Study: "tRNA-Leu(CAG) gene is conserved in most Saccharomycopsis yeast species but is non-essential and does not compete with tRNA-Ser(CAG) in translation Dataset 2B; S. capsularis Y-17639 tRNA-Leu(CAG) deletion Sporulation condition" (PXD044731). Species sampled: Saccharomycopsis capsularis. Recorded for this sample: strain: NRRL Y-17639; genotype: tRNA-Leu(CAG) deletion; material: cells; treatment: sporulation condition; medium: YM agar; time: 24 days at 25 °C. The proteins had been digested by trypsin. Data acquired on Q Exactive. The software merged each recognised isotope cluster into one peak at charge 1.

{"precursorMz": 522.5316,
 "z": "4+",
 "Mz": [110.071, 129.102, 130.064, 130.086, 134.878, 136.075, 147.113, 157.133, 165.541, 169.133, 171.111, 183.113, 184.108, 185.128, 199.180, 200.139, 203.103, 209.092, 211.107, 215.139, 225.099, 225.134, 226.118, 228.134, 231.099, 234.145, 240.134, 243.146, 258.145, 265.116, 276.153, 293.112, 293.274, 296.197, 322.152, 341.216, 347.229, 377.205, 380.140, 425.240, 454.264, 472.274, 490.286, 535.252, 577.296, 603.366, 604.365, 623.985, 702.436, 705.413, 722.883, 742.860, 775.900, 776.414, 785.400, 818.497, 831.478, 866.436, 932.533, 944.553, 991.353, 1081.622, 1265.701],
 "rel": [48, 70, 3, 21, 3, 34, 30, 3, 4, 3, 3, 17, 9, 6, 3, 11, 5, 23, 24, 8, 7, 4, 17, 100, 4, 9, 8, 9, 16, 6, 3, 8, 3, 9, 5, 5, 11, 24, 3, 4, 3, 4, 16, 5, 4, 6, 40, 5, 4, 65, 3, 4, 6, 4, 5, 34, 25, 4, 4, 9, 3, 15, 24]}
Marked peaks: -
ID: no reliable match